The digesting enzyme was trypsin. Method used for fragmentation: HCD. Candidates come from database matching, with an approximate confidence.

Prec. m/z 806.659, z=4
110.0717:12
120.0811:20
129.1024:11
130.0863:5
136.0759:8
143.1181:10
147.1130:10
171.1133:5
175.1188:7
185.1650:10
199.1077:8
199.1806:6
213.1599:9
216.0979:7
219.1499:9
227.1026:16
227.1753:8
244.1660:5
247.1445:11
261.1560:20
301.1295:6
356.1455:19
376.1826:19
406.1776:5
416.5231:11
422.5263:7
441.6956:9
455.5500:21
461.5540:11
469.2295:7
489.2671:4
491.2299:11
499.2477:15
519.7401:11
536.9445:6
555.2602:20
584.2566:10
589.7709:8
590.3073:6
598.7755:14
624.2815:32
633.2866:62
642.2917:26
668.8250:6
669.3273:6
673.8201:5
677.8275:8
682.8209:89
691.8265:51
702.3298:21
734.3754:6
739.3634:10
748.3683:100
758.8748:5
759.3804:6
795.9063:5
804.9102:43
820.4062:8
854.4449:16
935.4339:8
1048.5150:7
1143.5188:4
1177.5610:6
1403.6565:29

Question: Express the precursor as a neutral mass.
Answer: M = (m/z − 1.00728) × 4 = 3222.607 Da.

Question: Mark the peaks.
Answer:
  147.1130 y1
  261.1560 y2
  376.1826 y3
  489.2671 y4
  820.4062 y7
  935.4339 y8
  1048.5150 y9
  1177.5610 y10
  1403.6565 y12
  702.3298 y12^2
  758.8748 y13^2
  301.1295 b2
  406.1776 b8^2
  441.6956 b9^2
  491.2299 b10^2
  519.7401 b11^2
  555.2602 b12^2
  598.7755 b13^2
  642.2917 b14^2
  691.8265 b15^2
  461.5540 b15^3
  748.3683 b16^2
  499.2477 b16^3
  804.9102 b17^2
  536.9445 b17^3
  854.4449 b18^2
  129.1024 y1-18
  130.0863 y1-17
  589.7709 b13-18^2
  633.2866 b14-18^2
  682.8209 b15-18^2
  739.3634 b16-18^2
  795.9063 b17-18^2
  143.1181 internal-AV-28
  171.1133 internal-AV
  185.1650 internal-VL-28
  199.1077 internal-PE-28
  199.1806 internal-LL-28
  213.1599 internal-VL
  216.0979 internal-TGG
  227.1026 internal-PE
  227.1753 internal-LL
  356.1455 internal-PEE
  469.2295 internal-LPEE
  584.2566 internal-PEELD
  110.0717 immonium H
  136.0759 immonium Y
  759.3804 y13^2 iso1

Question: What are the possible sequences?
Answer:
1. HYASHTGGAVGASSVLLVLPEELDTETIN[Deamidated]NK (confidence 0.95)

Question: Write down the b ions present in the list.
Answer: b2, b8, b9, b10, b11, b12, b13, b14, b15, b16, b17 and b18.

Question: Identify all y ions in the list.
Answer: y1, y2, y3, y4, y7, y8, y9, y10, y12 and y13.

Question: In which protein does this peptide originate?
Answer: Serine beta-lactamase-like protein LACTB, mitochondrial (LACTB, P83111), residues 481 to 511.